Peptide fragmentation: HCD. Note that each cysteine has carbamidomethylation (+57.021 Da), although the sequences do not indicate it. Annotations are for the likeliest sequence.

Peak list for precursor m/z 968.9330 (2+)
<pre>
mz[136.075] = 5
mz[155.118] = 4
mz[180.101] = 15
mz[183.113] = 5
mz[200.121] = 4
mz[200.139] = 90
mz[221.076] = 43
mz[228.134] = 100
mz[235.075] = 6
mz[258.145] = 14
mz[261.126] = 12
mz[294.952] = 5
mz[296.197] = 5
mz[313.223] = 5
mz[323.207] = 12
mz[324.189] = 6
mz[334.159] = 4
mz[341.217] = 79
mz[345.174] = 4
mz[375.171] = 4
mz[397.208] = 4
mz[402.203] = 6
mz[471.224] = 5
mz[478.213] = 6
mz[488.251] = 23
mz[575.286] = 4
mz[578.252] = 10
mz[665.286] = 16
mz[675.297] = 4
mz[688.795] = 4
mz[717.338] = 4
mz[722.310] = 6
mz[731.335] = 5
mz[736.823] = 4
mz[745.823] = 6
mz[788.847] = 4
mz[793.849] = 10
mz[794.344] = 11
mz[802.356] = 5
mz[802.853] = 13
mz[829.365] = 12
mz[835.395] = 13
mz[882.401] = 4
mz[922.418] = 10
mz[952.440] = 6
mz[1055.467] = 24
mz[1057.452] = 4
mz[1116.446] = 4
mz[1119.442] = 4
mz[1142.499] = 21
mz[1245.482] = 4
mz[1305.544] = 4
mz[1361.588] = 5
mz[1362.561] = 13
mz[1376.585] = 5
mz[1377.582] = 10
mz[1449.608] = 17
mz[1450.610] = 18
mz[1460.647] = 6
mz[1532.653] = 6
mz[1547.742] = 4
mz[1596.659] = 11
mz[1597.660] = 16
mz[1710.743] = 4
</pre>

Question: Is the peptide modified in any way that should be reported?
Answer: Yes, specifically oxidation on M4.

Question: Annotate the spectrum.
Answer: 228.134 = b2, 200.139 = a2, 341.217 = b3, 221.076 = y2, 1055.467 = y10, 488.251 = b4, 1142.499 = y11, 1450.610 = y14 isotope, 1449.608 = y14, 665.286 = int PEHDVS, 1597.660 = y15 isotope, 258.145 = int SGI, 1362.561 = y13, 261.126 = int IM[Oxidation], 323.207 = b3-H2O, 829.365 = y8, 794.344 = b15-NH3++ isotope, 1596.659 = y15, 793.849 = b15-NH3++, 578.252 = int PEHDV, 235.075 = int M[Oxidation]S, 1532.653 = y15-CH4SO, 478.213 = y5, 324.189 = b3-NH3, 471.224 = b4-NH3, 313.223 = a3, 136.075 = Y immonium, 802.356 = b15++, 1305.544 = y12, 345.174 = int SGIS, 882.401 = b8, 334.159 = y3, 575.286 = b5

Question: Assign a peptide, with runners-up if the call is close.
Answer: NLIM[Oxidation]SGYSPEHDVSGISD 99%